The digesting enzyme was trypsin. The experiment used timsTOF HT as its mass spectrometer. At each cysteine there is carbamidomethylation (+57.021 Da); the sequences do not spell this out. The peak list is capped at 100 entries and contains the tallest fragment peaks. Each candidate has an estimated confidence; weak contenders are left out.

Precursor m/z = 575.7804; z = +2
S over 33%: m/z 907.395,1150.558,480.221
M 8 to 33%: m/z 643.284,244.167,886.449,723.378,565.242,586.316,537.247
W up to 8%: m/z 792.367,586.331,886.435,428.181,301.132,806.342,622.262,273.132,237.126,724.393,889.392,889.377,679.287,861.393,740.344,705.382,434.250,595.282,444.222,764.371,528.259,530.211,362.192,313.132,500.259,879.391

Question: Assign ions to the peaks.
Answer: 237.126 = a(2), 244.167 = y(2), 362.192 = y(7) 2+, 428.181 = b(3), 537.247 = a(4), 565.242 = b(4), 586.316 = y(6), 622.262 = b(5), 679.287 = b(6), 723.378 = y(7), 764.371 = a(7), 792.367 = b(7), 886.435 = y(8), 889.377 = b(8)-H2O, 907.395 = b(8), 1150.558 = prec

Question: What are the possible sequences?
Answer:
#1 TYYHGGLDPK (99%)

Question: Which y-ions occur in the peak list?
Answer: y2, y6, y7 and y8.

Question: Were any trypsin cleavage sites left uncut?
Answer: No missed sites.

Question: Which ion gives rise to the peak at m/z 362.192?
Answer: Ion y(7) 2+ is the peak at m/z 362.192: the last 7 residues (HGGLDPK), charge 2+.

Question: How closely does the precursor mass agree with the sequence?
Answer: The computed m/z is 575.7800; the error is therefore +0.7 ppm.